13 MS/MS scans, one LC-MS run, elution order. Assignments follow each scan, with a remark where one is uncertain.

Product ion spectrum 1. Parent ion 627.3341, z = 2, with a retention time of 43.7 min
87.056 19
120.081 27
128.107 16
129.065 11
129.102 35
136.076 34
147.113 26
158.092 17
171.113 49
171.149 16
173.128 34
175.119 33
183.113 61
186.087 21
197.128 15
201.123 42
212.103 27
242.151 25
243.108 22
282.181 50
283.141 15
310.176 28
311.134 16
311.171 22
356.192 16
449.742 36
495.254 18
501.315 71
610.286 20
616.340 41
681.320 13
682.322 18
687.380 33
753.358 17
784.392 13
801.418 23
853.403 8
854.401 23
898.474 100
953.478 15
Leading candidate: VTVVTAADGQYK at M+2
Confidence: 0.99
Other contenders: -
Order not shown by the fragments: V1-T2, T5-A6, G9-Q10
Annotation: 129.102 is y1-H2O, 136.076 is imm Y, 147.113 is y1, 173.128 is a2, 183.113 is b2-H2O, 201.123 is b2, 282.181 is b3-H2O, 310.176 is y2, 495.254 is y4, 610.286 is y5, 681.320 is y6, 682.322 is y6 iso1, 853.403 is y8, 854.401 is y8 iso1

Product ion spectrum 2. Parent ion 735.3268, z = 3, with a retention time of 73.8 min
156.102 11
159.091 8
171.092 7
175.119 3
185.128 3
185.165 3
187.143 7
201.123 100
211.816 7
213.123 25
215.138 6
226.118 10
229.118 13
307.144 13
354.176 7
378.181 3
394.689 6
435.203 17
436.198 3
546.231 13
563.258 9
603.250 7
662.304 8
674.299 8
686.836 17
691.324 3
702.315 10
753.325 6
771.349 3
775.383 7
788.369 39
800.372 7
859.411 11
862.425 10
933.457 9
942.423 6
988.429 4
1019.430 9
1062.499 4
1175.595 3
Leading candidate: DIS[Formyl]GFTHGVGWC[Carbamidomethyl]APQQGAC[Carbamidomethyl]K
Confidence: 0.55
Other contenders: DISGFT[Formyl]HGVGWC[Carbamidomethyl]APQQGAC[Carbamidomethyl]K (0.30); another sequence or form (0.15)
Too few site-determining ions to place the modification firmly.
Annotation (first sequence): 159.091 is imm W, 201.123 is a2, 226.118 is internal-PQ, 229.118 is b2, 307.144 is y2, 354.176 is internal-PQQ, 378.181 is y3, 394.689 is y7++, 435.203 is y4, 546.231 is y5-NH3, 563.258 is y5, 603.250 is y10++, 674.299 is y6-NH3, 691.324 is y6, 771.349 is y7-NH3, 788.369 is y7, 859.411 is y8, 942.423 is b9, 988.429 is y18++, 1019.430 is y9

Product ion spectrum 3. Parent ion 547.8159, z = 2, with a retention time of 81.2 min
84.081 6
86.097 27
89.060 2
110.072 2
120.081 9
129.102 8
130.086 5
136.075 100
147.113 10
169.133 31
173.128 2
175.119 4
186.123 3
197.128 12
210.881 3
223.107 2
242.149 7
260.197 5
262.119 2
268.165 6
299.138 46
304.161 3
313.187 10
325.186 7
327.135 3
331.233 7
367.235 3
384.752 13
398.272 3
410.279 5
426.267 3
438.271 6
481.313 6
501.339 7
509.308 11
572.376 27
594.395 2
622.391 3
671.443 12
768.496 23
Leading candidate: YYPVAGLALK
Confidence: 0.99
Other contenders: -
Order not shown by the fragments: G6-L7
Annotation: 84.081 is imm K-NH3, 86.097 is imm L/I, 129.102 is y1-H2O, 130.086 is y1-NH3, 136.075 is imm Y, 147.113 is y1, 169.133 is internal-PV-CO, 197.128 is internal-PV, 242.149 is internal-AGL, 260.197 is y2, 268.165 is internal-PVA, 299.138 is a2, 313.187 is internal-AGLA, 325.186 is internal-PVAG, 327.135 is b2, 331.233 is y3, 384.752 is y8++, 438.271 is internal-PVAGL, 501.339 is y5, 509.308 is internal-PVAGLA, 572.376 is y6, 671.443 is y7, 768.496 is y8

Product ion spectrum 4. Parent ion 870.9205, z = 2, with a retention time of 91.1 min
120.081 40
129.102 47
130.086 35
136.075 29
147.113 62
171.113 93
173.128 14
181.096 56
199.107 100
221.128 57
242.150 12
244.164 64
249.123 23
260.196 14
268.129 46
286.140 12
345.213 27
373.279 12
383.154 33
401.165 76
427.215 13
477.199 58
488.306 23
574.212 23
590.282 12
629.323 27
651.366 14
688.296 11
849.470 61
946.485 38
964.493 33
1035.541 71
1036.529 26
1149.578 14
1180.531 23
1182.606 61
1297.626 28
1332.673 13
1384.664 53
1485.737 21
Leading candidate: ASPTSDFAS[Formyl]PTYDLIK
Confidence: 0.90
Other contenders: -
Order not shown by the fragments: A1-T4, P10-T11
Annotation: 120.081 is imm F, 129.102 is y1-H2O, 130.086 is y1-NH3, 136.075 is imm Y, 147.113 is y1, 171.113 is internal-PT-CO, 181.096 is internal-PT-H2O, 199.107 is internal-PT, 260.196 is y2, 268.129 is internal-SPT-H2O, 286.140 is internal-SPT, 373.279 is y3, 401.165 is internal-PTSD, 477.199 is internal-S[Formyl]PTY, 488.306 is y4, 590.282 is internal-PTYDL, 651.366 is y5, 688.296 is b7-H2O, 849.470 is y7, 946.485 is y8-H2O, 964.493 is y8, 1035.541 is y9, 1036.529 is y9 iso1, 1182.606 is y10, 1297.626 is y11, 1384.664 is y12

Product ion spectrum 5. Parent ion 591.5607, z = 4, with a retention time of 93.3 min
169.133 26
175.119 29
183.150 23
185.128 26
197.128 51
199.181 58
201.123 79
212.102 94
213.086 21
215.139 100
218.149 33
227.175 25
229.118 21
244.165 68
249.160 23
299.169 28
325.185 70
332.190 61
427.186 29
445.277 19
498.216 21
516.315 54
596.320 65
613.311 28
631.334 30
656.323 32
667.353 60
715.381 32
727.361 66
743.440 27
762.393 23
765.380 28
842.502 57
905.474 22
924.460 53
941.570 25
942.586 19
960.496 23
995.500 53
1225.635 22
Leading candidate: KTPDVDAINALHQSELDALNAK
Confidence: 0.90
Other contenders: -
Order not shown by the fragments: K1-D6, N9-L11, H12-Q13, S14-L16, A21-K22
Annotation: 201.123 is y2-NH3, 218.149 is y2, 299.169 is internal-AIN, 332.190 is y3, 427.186 is internal-PDVD, 445.277 is y4, 498.216 is internal-PDVDA, 516.315 is y5, 613.311 is y11++, 631.334 is y6, 656.323 is b6, 727.361 is b7, 762.393 is y14++, 924.460 is b17++, 960.496 is y9

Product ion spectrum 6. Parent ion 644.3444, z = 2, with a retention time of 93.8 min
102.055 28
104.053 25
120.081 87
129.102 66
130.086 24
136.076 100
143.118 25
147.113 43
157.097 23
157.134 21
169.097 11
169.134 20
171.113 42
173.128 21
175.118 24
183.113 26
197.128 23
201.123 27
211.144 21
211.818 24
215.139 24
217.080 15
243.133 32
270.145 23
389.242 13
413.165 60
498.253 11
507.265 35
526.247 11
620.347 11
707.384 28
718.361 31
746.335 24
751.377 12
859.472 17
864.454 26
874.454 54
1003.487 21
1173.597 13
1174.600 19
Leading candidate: IGLEGVAEELEK at M+1
Confidence: 0.99
Other contenders: -
Order not shown by the fragments: G5-V6, A7-E9, L10-E11
Annotation: 102.055 is imm E, 129.102 is y1-H2O, 130.086 is y1-NH3, 143.118 is a2, 147.113 is y1, 171.113 is b2, 389.242 is y3, 718.361 is y6, 874.454 is y8, 1003.487 is y9, 1173.597 is y11, 1174.600 is y11 iso1

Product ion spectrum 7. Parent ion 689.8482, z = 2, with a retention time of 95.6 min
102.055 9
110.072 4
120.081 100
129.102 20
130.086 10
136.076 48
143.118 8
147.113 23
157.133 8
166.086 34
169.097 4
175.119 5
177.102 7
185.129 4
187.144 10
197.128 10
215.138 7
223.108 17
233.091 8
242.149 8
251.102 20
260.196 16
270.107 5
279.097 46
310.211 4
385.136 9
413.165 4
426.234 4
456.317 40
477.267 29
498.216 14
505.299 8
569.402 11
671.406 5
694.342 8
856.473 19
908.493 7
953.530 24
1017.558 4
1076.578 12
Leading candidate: YDFPGDDIPVIK
Confidence: 0.99
Other contenders: -
Order not shown by the fragments: Y1-D2, G5-D7, P9-V10
Annotation: 120.081 is imm F, 129.102 is y1-H2O, 130.086 is y1-NH3, 136.076 is imm Y, 147.113 is y1, 197.128 is internal-PV, 251.102 is a2, 260.196 is y2, 270.107 is internal-PGD, 279.097 is b2, 310.211 is internal-IPV, 385.136 is internal-PGDD, 456.317 is y4, 477.267 is y9++, 498.216 is internal-PGDDI, 569.402 is y5, 856.473 is y8, 953.530 is y9

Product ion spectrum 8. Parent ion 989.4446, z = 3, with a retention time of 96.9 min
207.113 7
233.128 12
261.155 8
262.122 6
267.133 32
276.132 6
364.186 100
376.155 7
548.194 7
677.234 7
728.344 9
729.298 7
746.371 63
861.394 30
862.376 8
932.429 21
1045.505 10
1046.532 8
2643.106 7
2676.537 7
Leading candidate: QFIQDNYTPYDGDESFLADPTDATNK at M+1
Confidence: 0.60
Other contenders: another sequence or form (0.40)
Annotation: 261.155 is y2, 276.132 is b2, 376.155 is internal-PYD, 548.194 is internal-PYDGD, 677.234 is internal-PYDGDE, 728.344 is b6-H2O, 861.394 is y8, 932.429 is y9, 1045.505 is y10

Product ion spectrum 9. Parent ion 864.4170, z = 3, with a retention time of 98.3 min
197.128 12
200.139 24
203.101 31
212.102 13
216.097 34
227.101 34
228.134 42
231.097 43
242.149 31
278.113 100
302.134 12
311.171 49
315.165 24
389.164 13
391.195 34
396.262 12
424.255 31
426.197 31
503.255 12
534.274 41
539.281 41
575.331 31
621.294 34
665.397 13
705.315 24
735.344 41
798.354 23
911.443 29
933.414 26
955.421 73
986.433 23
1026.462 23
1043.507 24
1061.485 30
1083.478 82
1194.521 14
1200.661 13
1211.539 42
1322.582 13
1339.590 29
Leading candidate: TEAGEPVNILQ[Deamidated]VQQGAGYNSPFDR
Confidence: 0.85
Other contenders: another sequence or form (0.15)
Order not shown by the fragments: T1-E2, G4-N8, L10-V12, G17-Y18, P21-R24
Annotation: 197.128 is internal-PV, 200.139 is internal-NI-CO, 203.101 is a2, 227.101 is internal-EP, 228.134 is internal-NI, 231.097 is b2, 278.113 is internal-YN, 302.134 is b3, 311.171 is internal-PVN, 424.255 is internal-PVNI, 534.274 is y4, 621.294 is y5, 735.344 is y6, 798.354 is b8, 911.443 is b9, 955.421 is y8, 1026.462 is y9, 1043.507 is y19-H2O++, 1083.478 is y10, 1194.521 is y11-NH3, 1211.539 is y11, 1322.582 is y12-NH3, 1339.590 is y12

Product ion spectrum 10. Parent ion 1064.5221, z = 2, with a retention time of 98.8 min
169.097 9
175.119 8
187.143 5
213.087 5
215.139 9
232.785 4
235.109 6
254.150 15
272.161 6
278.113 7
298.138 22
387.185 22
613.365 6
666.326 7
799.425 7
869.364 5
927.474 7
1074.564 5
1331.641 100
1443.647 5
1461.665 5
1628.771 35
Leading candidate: ITGLDPAEPC[Carbamidomethyl]FQGT[Formyl]PELVR
Confidence: 0.85
Other contenders: another sequence or form (0.15)
Order not shown by the fragments: I1-T2, L4-D5, P6-E8, P9-C10, G13-T14, P15-V18
Annotation: 169.097 is internal-PA, 175.119 is y1, 187.143 is a2, 213.087 is internal-DP, 215.139 is b2, 254.150 is b3-H2O, 272.161 is b3, 298.138 is internal-PAE, 387.185 is internal-TGLD, 613.365 is y5, 666.326 is y11++, 799.425 is y7, 927.474 is y8, 1074.564 is y9, 1331.641 is y11, 1443.647 is y12-NH3, 1628.771 is y14

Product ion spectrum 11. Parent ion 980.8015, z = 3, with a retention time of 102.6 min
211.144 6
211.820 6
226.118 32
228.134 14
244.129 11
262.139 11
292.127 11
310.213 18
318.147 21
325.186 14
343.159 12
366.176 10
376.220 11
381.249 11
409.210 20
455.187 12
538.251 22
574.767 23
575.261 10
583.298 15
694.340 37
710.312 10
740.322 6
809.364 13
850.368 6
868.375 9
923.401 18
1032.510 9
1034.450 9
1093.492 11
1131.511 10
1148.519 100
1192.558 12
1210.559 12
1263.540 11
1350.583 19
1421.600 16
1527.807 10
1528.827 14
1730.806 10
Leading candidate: AATVSAN[Deamidated]GFYQVPVIASDPQNDGVEFDK
Confidence: 0.75
Other contenders: AATVSANGFYQ[Deamidated]VPVIASDPQNDGVEFDK (0.05); another sequence or form (0.20)
Too few site-determining ions to place the modification firmly.
Annotation (first sequence): 226.118 is b3-H2O, 228.134 is internal-QV, 244.129 is b3, 262.139 is y2, 292.127 is internal-YQ, 310.213 is internal-PVI, 325.186 is b4-H2O, 381.249 is internal-PVIA, 409.210 is y3, 455.187 is internal-DPQN, 538.251 is y4, 574.767 is y10++, 575.261 is y10++ iso1, 583.298 is internal-PVIASD, 694.340 is y6, 809.364 is y7, 923.401 is y8, 1034.450 is y9-NH3, 1093.492 is b11-H2O, 1131.511 is y10-NH3, 1148.519 is y10, 1192.558 is b12-H2O, 1210.559 is b12, 1263.540 is y11, 1350.583 is y12, 1421.600 is y13, 1730.806 is y16

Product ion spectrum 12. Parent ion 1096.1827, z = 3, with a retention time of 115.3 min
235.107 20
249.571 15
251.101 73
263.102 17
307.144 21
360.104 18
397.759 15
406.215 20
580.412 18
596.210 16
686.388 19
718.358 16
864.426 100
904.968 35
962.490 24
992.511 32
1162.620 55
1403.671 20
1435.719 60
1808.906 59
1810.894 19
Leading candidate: SYSTFDEDFATVNPYLGTDGIKPFVDVC[Carbamidomethyl]K at M+1
Confidence: 0.90
Other contenders: -
Order not shown by the fragments: S1-Y2, S3-N13, P14-L16, G17-D19, G20-I21, P23-D26, C28-K29
Annotation: 235.107 is internal-FD-CO, 251.101 is b2, 263.102 is internal-FD, 307.144 is y2, 360.104 is internal-DED, 406.215 is y3, 718.358 is y13++, 864.426 is y7, 904.968 is y16++, 992.511 is y8, 1162.620 is y10, 1435.719 is y13, 1808.906 is y16

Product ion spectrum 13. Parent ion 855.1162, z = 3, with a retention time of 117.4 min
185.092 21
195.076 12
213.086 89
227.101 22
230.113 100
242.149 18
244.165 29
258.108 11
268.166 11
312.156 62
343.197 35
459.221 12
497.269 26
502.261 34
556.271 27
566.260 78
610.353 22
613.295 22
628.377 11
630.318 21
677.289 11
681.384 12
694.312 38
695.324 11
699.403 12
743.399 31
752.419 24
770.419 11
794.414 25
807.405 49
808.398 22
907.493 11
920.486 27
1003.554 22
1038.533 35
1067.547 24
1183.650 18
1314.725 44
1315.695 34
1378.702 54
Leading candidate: TQIATLAAADNLPDVFLLQGM[Oxidation]NTK at M+2
Confidence: 0.90
Other contenders: -
Order not shown by the fragments: T1-Q2, A4-A7, A8-L12, P13-V15, G20-K24
Annotation: 213.086 is b2-NH3, 230.113 is b2, 242.149 is internal-QI, 258.108 is internal-AAD, 312.156 is internal-PDV, 343.197 is b3, 459.221 is internal-PDVF, 497.269 is b5-H2O, 502.261 is y5-CH4SO, 566.260 is y5, 610.353 is b6-H2O, 630.318 is y6-CH4SO, 677.289 is y6-NH3, 681.384 is b7-H2O, 694.312 is y6, 695.324 is y6 iso1, 699.403 is b7, 743.399 is y7-CH4SO, 752.419 is b8-H2O, 794.414 is y14-H2O++, 807.405 is y7, 808.398 is y7 iso1, 920.486 is y8, 1003.554 is y9-CH4SO, 1067.547 is y9, 1378.702 is y12

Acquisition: Fecal proteins reduced (DTT), alkylated (iodoacetamide), SP3 bead clean-up, trypsin digestion, two peptide elution fractions; nanoLC on Acclaim PepMap C18 coupled via TriVersa NanoMate to Q Exactive HF, full MS 350-1550 m/z at 120,000 resolution, label-free. enzyme=trypsin. MS/MS acquired on Q Exactive HF.